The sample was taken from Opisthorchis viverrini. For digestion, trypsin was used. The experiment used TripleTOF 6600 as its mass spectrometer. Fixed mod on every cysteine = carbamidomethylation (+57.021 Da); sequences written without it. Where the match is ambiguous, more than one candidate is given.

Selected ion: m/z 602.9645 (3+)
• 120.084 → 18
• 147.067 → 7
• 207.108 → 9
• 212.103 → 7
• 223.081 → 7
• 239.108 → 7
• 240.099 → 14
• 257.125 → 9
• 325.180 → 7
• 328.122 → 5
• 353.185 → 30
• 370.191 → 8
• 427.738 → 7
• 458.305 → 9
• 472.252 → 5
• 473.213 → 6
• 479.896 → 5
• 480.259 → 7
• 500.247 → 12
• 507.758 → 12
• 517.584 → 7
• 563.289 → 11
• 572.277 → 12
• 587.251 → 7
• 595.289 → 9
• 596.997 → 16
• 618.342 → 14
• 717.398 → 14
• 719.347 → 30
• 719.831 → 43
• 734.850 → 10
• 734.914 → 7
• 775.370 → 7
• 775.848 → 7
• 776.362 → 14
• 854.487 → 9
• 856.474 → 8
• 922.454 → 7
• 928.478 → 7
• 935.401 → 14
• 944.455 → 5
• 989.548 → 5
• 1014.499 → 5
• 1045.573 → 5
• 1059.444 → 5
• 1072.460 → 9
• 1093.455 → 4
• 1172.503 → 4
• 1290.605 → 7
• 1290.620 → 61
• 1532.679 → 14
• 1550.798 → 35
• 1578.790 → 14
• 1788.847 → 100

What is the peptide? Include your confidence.
  QQLFFECHVCILGR: 99%

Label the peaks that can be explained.
240.10 -> b(2)-NH3, 257.13 -> b(2), 353.19 -> b(3)-NH3, 427.74 -> y(7)²⁺, 458.31 -> y(4), 479.90 -> y(11)³⁺, 500.25 -> b(4)-NH3, 507.76 -> y(8)²⁺, 572.28 -> y(9)²⁺, 618.34 -> y(5), 717.40 -> y(6), 719.35 -> y(11)²⁺, 775.37 -> b(6)-H2O, 776.36 -> b(6)-NH3, 935.40 -> b(7)-H2O, 1014.50 -> y(8), 1072.46 -> b(8)-H2O, 1172.50 -> b(9)-NH3, 1290.61 -> y(10)